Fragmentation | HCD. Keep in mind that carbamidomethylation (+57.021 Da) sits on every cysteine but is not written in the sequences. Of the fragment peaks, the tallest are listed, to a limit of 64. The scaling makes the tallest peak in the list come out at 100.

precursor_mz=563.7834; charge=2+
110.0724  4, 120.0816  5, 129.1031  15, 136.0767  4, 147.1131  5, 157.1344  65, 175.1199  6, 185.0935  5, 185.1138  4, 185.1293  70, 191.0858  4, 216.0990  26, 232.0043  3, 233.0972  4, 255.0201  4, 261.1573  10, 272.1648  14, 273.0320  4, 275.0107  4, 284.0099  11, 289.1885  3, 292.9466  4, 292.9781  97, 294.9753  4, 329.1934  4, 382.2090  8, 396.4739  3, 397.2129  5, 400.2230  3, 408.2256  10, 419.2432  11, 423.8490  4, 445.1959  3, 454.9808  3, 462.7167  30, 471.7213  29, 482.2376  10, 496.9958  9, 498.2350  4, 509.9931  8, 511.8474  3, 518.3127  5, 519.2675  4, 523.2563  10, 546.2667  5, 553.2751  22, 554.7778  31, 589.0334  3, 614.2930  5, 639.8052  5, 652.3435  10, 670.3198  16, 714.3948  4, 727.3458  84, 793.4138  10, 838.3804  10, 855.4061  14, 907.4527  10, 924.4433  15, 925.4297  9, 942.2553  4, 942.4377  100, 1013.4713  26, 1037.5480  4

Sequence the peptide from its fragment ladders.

The neutral mass of the precursor (m/z 563.7834, 2+) is 1125.552 Da.

y series from the C-terminal end, starting value H2O + H+ (19.018):
y1 147.1131: +128.0953 = K
y2 261.1573: +114.0442 = N
y3 408.2256: +147.0683 = F
y4 523.2563: +115.0307 = D
y5 670.3198: +147.0635 = F
y6 727.3458: +57.0260 = G
y7 855.4061: +128.0603 = Q
y8 942.4377: +87.0316 = S
y9 1013.4713: +71.0336 = A
Intact peptide (MH+) less the final y ion: 113.09 = L/I

b ions read from the N-terminal end; the starting point is a proton (1.007):
b2 185.1293: +184.1220 = a gap that may be A + L/I (this step gives no order)
b3 272.1648: +87.0355 = S
b4 400.2230: +128.0582 = Q

Match = LASQGFDFNK, mass (calc.) = 1125.545 Da. Caveat: nothing in these steps tells L from I.

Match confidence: 0.99
Explained peaks: 147.1131 [y1] | 261.1573 [y2] | 408.2256 [y3] | 523.2563 [y4] | 670.3198 [y5] | 727.3458 [y6] | 855.4061 [y7] | 942.4377 [y8] | 471.7213 [y8^2+] | 1013.4713 [y9] | 185.1293 [b2] | 272.1648 [b3] | 400.2230 [b4] | 129.1031 [y1-18] | 838.3804 [y7-17] | 462.7167 [y8-18^2+] | 498.2350 [y9-18^2+] | 382.2090 [b4-18] | 157.1344 [a2] | 554.7778 [prec-18^2+] | 216.0990 [internal SQ] | 120.0816 [imm(F)]